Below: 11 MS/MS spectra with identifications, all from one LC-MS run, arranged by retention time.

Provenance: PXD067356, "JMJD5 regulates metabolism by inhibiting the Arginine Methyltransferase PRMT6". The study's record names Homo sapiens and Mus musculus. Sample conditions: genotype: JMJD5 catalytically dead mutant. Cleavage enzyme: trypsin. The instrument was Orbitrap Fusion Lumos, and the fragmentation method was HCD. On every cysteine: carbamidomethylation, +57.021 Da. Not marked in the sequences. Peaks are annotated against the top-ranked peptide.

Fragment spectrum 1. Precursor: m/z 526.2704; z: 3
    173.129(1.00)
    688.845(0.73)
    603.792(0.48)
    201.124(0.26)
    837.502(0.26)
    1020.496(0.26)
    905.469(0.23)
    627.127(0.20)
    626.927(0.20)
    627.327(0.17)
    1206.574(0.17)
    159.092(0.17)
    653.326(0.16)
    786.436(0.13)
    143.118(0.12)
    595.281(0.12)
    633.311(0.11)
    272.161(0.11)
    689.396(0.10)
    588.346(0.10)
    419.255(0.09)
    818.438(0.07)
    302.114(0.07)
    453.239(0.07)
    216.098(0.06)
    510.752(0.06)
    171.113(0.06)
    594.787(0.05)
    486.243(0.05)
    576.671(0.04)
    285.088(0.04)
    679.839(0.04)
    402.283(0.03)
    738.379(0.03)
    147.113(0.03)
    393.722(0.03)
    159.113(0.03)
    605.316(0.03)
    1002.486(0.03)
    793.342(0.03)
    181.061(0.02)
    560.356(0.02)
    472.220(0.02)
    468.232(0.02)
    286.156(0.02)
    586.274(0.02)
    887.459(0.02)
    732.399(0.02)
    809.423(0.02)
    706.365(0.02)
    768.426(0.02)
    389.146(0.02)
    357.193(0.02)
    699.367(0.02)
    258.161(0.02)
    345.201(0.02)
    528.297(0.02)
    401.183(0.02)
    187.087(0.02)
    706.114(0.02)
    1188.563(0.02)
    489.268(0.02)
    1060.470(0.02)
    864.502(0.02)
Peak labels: y(1) +K 147.113, y(3) +RV 402.283, y(5) +GE 588.346, y(6) +T 689.396, y(6)^2 345.201, y(7) +E 818.438, y(8) +S 905.469, y(8)^2 453.239, y(9) +D 1020.496, y(9)^2 510.752, y(10) +W 1206.574, y(10)^2 603.792, y(11)^2 +V 653.326, y(12)^2 +A 688.845, y(13)^2 +V 738.379, b(2) +TV 201.124, b(3) +A 272.161, y(8)-H2O 887.459, y(9)-H2O 1002.486, y(10)-H2O 1188.563, y(10)-H2O^2 594.787, y(10)-NH3^2 595.281, y(12)-H2O^2 679.839, a(2) 173.129, int. VA-CO 143.118, int. VA 171.113, int. VW-CO 258.161, int. VW 286.156, int. WD 302.114, int. AVW 357.193, int. WDS 389.146, int. VWD 401.183, int. AVWD 472.220, immonium W 159.092
Possible peptides:
* TVAVWDSETGERVK (99%)
Probably co-isolated: RNQSFCPTVNLDK [z=3] - b(4) 486.243, y(4) 489.268, b(5) 633.311, y(7) 786.436, b(6) 793.342

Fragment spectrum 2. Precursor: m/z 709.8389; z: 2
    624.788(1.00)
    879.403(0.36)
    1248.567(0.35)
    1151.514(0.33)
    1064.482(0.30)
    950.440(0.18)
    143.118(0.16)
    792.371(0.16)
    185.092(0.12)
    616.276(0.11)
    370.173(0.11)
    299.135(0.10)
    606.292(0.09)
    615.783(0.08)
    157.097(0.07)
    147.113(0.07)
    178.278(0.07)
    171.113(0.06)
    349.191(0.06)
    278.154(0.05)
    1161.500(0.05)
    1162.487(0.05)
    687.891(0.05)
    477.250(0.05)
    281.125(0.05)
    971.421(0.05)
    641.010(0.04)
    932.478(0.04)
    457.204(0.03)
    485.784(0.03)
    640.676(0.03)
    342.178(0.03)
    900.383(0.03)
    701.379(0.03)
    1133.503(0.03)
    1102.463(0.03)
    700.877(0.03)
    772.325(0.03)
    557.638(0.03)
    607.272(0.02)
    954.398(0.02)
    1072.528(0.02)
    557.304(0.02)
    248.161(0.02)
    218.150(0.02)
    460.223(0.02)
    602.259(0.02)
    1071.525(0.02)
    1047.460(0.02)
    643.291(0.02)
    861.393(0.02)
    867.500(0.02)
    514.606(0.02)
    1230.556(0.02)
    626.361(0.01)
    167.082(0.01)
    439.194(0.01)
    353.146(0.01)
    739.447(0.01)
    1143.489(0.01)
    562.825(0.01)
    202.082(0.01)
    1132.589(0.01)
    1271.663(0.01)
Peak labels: y(1) +K 147.113, y(2) +M 278.154, y(3) +A 349.191, y(4) +Q 477.250, y(5) +E 606.292, y(6) +W 792.371, y(7) +S 879.403, y(8) +A 950.440, y(9) +N 1064.482, y(10) +S 1151.514, y(11) +P 1248.567, y(11)^2 624.788, b(2) +AV 171.113, y(4)-NH3 460.223, y(7)-H2O 861.393, y(9)-NH3 1047.460, y(10)-H2O 1133.503, y(11)-H2O 1230.556, y(11)-H2O^2 615.783, y(11)-NH3^2 616.276, a(2) 143.118, int. PS-CO 157.097, int. PS-H2O 167.082, int. PS 185.092, int. SN 202.082, int. PSN-H2O 281.125, int. PSN 299.135, int. PSNA 370.173, int. PSNAS 457.204
Possible peptides:
* AVPSNASWEQAMK (99%)
Probably co-isolated: ENRLLLQQSIGETNVERK [z=3] - b(5) 626.361, b(6) 739.447, b(7) 867.500, y(8) 932.478, y(10) 1132.589

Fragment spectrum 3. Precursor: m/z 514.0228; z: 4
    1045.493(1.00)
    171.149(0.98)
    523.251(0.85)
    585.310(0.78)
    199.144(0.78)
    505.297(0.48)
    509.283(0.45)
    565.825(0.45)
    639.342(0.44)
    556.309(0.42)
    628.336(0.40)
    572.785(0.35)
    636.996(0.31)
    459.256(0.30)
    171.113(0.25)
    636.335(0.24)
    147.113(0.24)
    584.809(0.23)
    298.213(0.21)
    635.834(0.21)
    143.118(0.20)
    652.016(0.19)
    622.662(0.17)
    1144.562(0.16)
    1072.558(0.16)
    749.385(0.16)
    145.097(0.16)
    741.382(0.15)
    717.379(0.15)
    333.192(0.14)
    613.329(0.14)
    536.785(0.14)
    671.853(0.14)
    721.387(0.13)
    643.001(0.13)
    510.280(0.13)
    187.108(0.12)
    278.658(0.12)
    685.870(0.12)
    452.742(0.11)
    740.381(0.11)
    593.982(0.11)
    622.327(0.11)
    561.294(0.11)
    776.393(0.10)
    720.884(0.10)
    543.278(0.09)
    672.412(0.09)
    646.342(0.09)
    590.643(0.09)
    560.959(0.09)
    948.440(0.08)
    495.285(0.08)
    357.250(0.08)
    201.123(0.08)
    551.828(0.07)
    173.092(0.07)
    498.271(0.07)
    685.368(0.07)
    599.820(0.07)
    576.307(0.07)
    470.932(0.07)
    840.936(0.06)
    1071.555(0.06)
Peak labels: y(1) +K 147.113, y(5) 459.256, y(6) +P 556.309, y(6)^2 278.658, y(7) +G 613.329, y(8) +Y 776.393, b(7)^2 452.742, b(8)^2 +I 509.283, b(9)^2 +L 565.825, b(10)^2 +M(+15.99) 639.342, b(12)^2 +YG 749.385, y(2)-NH3 187.108, y(4)-NH3^2 173.092, b(12)-H2O^2 740.381
Possible peptides:
* NRSLYRNILM(+15.99)YGPPGTGK (90%)

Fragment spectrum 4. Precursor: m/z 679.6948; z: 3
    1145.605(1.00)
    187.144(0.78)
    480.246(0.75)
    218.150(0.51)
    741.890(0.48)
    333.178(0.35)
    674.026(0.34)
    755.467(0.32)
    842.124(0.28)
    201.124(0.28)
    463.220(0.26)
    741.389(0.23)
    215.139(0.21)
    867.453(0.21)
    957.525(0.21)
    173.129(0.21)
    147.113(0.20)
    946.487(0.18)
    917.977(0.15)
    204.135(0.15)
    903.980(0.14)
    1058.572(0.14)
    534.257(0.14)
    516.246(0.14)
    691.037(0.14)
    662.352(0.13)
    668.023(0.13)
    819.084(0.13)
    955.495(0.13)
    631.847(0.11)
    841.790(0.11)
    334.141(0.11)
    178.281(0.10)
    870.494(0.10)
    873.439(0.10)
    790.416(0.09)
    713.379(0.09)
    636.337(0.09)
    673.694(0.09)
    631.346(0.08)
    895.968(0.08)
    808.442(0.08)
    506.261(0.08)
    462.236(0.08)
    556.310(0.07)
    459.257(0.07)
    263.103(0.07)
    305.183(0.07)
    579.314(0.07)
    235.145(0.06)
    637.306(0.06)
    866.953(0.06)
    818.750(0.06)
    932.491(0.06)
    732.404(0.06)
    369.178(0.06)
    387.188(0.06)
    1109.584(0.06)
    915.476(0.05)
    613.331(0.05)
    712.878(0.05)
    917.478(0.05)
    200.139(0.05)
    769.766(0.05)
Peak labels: y(1) +K 147.113, y(2) +G 204.135, y(3) +T 305.183, y(5) +PG 459.257, y(6) +P 556.310, y(7) +G 613.331, b(10)^2 631.346, b(11)^2 +Y 712.878, b(12)^2 +G 741.389, b(15)^2 +PPG 866.953, b(16)^2 +T 917.478, parent-H2O^3 673.694, parent-NH3^3 674.026, b(10)^2 isotope 631.847, b(11)^2 isotope 713.379
Possible peptides:
* NRSLYRNILMYGPPGTGK (90%)

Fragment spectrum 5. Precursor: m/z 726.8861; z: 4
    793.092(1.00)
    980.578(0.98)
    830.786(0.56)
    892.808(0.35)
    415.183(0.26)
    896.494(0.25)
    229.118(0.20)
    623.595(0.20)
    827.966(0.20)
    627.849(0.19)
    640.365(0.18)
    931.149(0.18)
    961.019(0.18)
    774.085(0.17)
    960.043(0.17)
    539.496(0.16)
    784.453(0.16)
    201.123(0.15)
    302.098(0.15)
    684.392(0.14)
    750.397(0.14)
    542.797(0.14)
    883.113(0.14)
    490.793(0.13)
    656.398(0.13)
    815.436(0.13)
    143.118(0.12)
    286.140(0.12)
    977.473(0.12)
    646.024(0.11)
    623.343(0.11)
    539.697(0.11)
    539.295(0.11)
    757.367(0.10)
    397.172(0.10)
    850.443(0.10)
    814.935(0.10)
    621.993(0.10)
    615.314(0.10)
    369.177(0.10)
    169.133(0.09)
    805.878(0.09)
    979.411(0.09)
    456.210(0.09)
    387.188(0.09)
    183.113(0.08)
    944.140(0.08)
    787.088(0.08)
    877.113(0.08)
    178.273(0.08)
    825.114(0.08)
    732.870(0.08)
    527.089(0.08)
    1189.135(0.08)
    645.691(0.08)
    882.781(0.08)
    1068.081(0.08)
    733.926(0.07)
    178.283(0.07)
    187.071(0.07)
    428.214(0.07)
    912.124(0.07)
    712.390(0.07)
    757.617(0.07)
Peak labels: y(10)^2 542.797, y(12)^2 +GL 627.849, y(13)^2 +L 684.392, y(14)^2 +V 733.926, y(15)^2 +T 784.453, y(16)^2 +S 827.966, y(17)^2 +H 896.494, y(18)^2 +E 961.019, y(20)^2 +TL 1068.081, y(20)^3 712.390, y(22)^3 +GQ 774.085, y(23)^2 +G 1189.135, y(23)^3 793.092, y(24)^3 +L 830.786, y(26)^3 +GE 892.808, y(27)^3 +D 931.149, b(2) +LD 229.118, b(3) +G 286.140, b(4) +E 415.183, b(4)-H2O 397.172, a(2) 201.123, a(4) 387.188, int. GE 187.071, int. DGE 302.098
Possible peptides:
* LDGELGGQTLEHSTVLGLPAGAEERARK (99%)

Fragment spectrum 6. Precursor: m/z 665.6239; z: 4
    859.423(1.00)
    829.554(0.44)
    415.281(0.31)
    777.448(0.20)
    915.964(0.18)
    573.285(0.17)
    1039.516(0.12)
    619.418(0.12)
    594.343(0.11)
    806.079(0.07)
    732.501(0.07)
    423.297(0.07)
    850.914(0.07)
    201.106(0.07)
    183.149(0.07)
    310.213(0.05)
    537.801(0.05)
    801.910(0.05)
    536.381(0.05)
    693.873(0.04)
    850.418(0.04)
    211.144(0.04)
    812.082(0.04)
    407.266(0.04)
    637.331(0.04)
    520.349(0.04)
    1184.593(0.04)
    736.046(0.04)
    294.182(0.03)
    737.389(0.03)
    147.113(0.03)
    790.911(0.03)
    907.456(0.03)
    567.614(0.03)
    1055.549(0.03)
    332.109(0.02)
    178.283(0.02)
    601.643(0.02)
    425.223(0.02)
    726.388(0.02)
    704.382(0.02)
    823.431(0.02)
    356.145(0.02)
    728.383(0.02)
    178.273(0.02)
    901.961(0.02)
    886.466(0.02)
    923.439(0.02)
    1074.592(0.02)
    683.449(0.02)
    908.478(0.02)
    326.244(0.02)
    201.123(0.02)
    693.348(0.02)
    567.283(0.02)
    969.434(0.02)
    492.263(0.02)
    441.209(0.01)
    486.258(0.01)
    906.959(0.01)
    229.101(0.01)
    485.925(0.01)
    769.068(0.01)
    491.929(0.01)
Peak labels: y(1) +K 147.113, y(2) +F 294.182, y(3) +I 407.266, y(4) +I 520.349, y(5) +V 619.418, y(5)^2 310.213, y(6) +I 732.501, y(7) +P 829.554, y(7)^2 415.281, b(10)^2 637.331, b(10)^3 425.223, b(11)^2 +L 693.873, b(12)^2 +S 737.389, b(12)^3 491.929, b(13)^2 +E 801.910, b(14)^2 +D 859.423, b(14)^3 573.285, b(15)^2 +I 915.964, b(12)-H2O^2 728.383, b(14)-H2O^2 850.418, b(14)-NH3^2 850.914, b(15)-H2O^2 906.959, b(15)-NH3^2 907.456, int. IP-CO 183.149, int. LS 201.123, int. IP 211.144, int. IVI 326.244, int. SED 332.109, int. IPIV 423.297, int. PIVII 536.381, int. PIVIIF 683.449, b(12)^3 isotope 492.263
Possible peptides:
* QGRFYLRHNTLSEDIPIVIIFK (99%)

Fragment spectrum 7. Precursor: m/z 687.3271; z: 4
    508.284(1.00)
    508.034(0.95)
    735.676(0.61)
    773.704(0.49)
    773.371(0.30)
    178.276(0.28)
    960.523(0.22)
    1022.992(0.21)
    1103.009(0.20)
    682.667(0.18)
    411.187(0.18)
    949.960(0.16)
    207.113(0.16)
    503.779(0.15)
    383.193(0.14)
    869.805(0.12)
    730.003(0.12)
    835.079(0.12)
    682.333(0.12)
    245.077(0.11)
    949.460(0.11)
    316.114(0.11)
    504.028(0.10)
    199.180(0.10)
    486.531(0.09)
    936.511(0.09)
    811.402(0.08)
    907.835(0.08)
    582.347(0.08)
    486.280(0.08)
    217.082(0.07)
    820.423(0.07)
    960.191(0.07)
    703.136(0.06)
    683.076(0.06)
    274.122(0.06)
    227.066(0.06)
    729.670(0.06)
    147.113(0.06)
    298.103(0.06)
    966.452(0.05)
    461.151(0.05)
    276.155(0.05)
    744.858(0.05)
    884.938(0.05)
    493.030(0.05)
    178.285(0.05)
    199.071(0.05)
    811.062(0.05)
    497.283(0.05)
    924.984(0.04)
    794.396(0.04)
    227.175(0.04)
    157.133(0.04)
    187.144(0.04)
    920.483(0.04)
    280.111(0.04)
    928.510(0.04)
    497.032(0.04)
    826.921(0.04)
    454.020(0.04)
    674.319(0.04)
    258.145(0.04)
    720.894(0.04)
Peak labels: y(1) +K 147.113, y(2) +E 276.155, y(13)^2 820.423, y(14)^2 +E 884.938, y(15)^2 +E 949.460, y(16)^2 +F 1022.992, y(16)^3 682.333, y(17)^2 +C 1103.009, y(17)^3 735.676, y(18)^3 +I 773.371, y(19)^3 +L 811.062, b(2) +ED 245.077, b(3) +A 316.114, y(2)-H2O 258.145, b(2)-H2O 227.066, b(3)-H2O 298.103, b(4)-H2O 411.187, a(2) 217.082, parent-NH3^4 683.076, y(16)^3 isotope 682.667, y(18)^3 isotope 773.704, y(19)^3 isotope 811.402, y(15)^2 isotope 949.960
Possible peptides:
* EDALICFEEHIRALEKEEEEEK (90%)

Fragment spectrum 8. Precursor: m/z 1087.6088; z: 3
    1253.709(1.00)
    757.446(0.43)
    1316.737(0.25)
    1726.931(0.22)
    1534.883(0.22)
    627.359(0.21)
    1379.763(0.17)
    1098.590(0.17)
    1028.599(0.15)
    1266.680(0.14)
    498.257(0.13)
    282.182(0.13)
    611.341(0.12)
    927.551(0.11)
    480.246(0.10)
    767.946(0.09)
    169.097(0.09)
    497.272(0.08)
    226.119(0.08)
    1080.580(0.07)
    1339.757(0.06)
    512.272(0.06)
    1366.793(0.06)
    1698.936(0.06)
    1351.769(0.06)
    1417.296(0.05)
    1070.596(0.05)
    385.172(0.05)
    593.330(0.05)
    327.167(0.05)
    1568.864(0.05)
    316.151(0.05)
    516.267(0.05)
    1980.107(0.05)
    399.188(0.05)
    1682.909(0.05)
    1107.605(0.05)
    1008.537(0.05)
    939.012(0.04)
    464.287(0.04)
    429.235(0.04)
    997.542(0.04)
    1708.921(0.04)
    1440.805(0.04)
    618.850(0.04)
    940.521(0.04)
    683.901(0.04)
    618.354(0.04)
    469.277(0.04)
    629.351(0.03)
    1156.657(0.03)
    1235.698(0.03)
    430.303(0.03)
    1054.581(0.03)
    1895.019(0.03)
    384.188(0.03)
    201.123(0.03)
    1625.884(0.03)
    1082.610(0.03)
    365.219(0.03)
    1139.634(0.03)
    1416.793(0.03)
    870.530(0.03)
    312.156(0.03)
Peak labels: y(4) 430.303, y(7) +PTE 757.446, y(8) +I 870.530, y(9) +G 927.551, y(10) +T 1028.599, y(11) +Q 1156.657, y(12) +P 1253.709, y(12)^2 627.359, y(13) +L 1366.793, y(13)^2 683.901, y(15) +PA 1534.883, y(15)^2 767.946, y(26)^2 1316.737, y(28)^2 +SI 1416.793, b(2) +IS 201.123, b(4) +VE 429.235, b(5) +S 516.267, b(6) +I 629.351, b(10) 1082.610, b(11) +G 1139.634, b(13) +SI 1339.757, b(14) +T 1440.805, b(15) +Q 1568.864, b(16) +G 1625.884, b(17) +T 1726.931, b(19) +PA 1895.019, y(12)-H2O 1235.698, y(12)-H2O^2 618.354, y(12)-NH3^2 618.850, b(3)-H2O 282.182, b(5)-H2O 498.257, b(6)-H2O 611.341, b(17)-H2O 1708.921, b(19)-H2O^2 939.012, a(17) 1698.936, int. PA 169.097, int. PQ 226.119, int. SVE 316.151, int. PQT 327.167, int. QGTP 384.188, int. PTEA 399.188, int. PQTGI 497.272, int. PTEAL 512.272, y(28)^2 isotope 1417.296
Possible peptides:
* ISVESIPSLRGSITQGTPALPQTGIPTEALVK (99%)

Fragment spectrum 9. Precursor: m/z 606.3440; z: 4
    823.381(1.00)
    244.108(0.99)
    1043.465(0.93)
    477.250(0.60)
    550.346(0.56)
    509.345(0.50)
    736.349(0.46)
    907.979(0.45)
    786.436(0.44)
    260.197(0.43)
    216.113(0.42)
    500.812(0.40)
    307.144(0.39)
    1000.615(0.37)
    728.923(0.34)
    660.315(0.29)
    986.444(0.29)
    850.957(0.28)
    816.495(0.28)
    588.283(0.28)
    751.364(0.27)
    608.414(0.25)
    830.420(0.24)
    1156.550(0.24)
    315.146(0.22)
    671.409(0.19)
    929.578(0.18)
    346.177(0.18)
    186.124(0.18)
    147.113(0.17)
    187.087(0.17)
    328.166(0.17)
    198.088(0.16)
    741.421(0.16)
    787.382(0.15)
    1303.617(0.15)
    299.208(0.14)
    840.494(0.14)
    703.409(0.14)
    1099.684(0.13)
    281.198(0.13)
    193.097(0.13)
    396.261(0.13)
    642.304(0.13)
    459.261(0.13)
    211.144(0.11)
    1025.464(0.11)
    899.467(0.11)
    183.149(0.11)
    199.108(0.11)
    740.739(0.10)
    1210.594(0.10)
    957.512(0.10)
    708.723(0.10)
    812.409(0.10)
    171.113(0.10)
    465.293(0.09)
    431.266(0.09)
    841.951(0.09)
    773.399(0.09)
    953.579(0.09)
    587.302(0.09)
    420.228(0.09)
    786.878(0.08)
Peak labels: y(1) +K 147.113, y(2) +L 260.197, y(6) 703.409, y(7) +I 816.495, y(8) +I 929.578, y(8)^2 465.293, y(9) +A 1000.615, y(9)^2 500.812, y(10) +V 1099.684, y(10)^2 550.346, y(12)^2 +EL 671.409, y(13)^2 +D 728.923, y(14)^2 +D 786.436, y(15)^2 +E 850.957, y(16)^2 +N 907.979, y(17)^2 +V 957.512, y(19)^3 +PI 708.723, b(2) +GK 186.124, b(3) +L 299.208, b(4) +P 396.261, b(5) +I 509.345, b(6) +V 608.414, b(11) 1210.594, y(15)-H2O^2 841.951, y(16)-NH3^2 899.467, b(3)-H2O 281.198
Possible peptides:
* GKLPIVNEDDELVAIIARTDLK (99%)

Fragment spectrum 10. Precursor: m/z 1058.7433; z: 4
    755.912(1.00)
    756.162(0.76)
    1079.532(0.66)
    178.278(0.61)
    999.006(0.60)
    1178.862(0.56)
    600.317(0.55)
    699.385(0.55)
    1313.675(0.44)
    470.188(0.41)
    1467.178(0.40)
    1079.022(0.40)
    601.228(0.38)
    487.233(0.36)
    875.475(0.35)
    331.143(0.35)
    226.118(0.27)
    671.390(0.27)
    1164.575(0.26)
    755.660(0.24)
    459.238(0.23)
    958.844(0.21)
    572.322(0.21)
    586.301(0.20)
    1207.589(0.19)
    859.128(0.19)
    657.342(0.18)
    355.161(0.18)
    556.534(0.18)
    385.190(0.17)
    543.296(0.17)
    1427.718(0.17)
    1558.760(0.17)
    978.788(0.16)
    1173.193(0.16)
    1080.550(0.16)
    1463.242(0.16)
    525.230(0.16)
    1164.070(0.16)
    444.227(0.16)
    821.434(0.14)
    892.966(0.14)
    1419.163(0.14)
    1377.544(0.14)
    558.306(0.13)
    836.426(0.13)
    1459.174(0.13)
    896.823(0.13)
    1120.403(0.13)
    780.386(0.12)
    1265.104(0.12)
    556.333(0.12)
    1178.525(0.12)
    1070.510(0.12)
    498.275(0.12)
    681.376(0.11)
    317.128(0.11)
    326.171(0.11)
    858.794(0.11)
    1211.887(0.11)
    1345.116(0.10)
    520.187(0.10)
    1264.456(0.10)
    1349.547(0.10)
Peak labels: y(8) 875.475, y(12) 1313.675, y(12)^2 657.342, y(13) +N 1427.718, y(14) +M 1558.760, y(15)^2 +I 836.426, y(16)^2 +I 892.966, y(18)^2 +PD 999.006, y(19)^2 +C 1079.022, y(21)^2 +GI 1164.070, y(22)^2 +S 1207.589, y(23)^2 +D 1265.104, y(24)^2 +C 1345.116, y(26)^2 +PF 1467.178, y(31)^3 1178.525, b(3) +GVC 317.128, b(5) +GL 487.233, b(6) +I 600.317, b(7) +V 699.385, y(19)-NH3^2 1070.510, b(7)-H2O 681.376, a(5) 459.238, a(6) 572.322, a(7) 671.390, int. PDI 326.171, int. CGL 331.143, int. PQE 355.161, int. CGLI 444.227, int. PQED 470.188, int. PFCD 520.187, int. PQEDM 601.228, y(19)^2 isotope 1079.532, y(21)^2 isotope 1164.575
Possible peptides:
* GVCGLIVPQEDMPFCDSGICPDIIMNPHGFPSRMTVGK (90%)

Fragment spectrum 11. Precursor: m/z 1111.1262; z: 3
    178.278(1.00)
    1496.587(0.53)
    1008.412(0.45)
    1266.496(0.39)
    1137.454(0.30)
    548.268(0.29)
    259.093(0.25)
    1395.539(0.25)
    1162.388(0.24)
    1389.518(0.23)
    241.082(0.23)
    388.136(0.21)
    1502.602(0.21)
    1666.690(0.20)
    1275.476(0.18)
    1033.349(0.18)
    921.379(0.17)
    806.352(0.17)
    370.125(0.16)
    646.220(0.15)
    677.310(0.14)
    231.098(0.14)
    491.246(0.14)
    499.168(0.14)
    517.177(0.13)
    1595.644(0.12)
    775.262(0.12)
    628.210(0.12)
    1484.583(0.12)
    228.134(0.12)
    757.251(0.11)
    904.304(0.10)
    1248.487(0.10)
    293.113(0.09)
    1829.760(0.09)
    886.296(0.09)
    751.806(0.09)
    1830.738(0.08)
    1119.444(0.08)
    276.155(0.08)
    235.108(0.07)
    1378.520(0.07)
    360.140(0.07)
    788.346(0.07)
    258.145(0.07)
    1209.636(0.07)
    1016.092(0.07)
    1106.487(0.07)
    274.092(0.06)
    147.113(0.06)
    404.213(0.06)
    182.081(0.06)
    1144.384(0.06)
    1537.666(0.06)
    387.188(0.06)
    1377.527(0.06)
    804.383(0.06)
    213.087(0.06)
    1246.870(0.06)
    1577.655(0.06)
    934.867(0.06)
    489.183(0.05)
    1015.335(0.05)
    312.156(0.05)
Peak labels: y(1) +K 147.113, y(2) +E 276.155, y(3) +Q 404.213, y(4) +S 491.246, y(5) +G 548.268, y(6) +E 677.310, y(7) +E 806.352, y(8) +D 921.379, y(9) +S 1008.412, y(10) +E 1137.454, y(11) +E 1266.496, y(12) +E 1395.539, y(13) +T 1496.587, y(14) +V 1595.644, y(15) +A 1666.690, y(16) +Y 1829.760, b(2) +EE 259.093, b(3) +E 388.136, b(4) +E 517.177, b(5) +E 646.220, b(6) +E 775.262, b(7) +E 904.304, b(8) +E 1033.349, b(9) +E 1162.388, b(10) +I 1275.476, b(11) +N 1389.518, b(12) +I 1502.602, y(2)-H2O 258.145, y(3)-NH3 387.188, y(7)-H2O 788.346, y(10)-H2O 1119.444, y(11)-H2O 1248.487, y(12)-H2O 1377.527, y(12)-NH3 1378.520, y(14)-H2O 1577.655, b(2)-H2O 241.082, b(3)-H2O 370.125, b(4)-H2O 499.168, b(5)-H2O 628.210, b(6)-H2O 757.251, b(7)-H2O 886.296, b(8)-H2O 1015.335, b(9)-H2O 1144.384, b(12)-H2O 1484.583, a(2) 231.098, a(3) 360.140, a(4) 489.183, int. IN 228.134, int. YA 235.108
Possible peptides:
* EEEEEEEEEINIYAVTEEESDEEGSQEK (99%)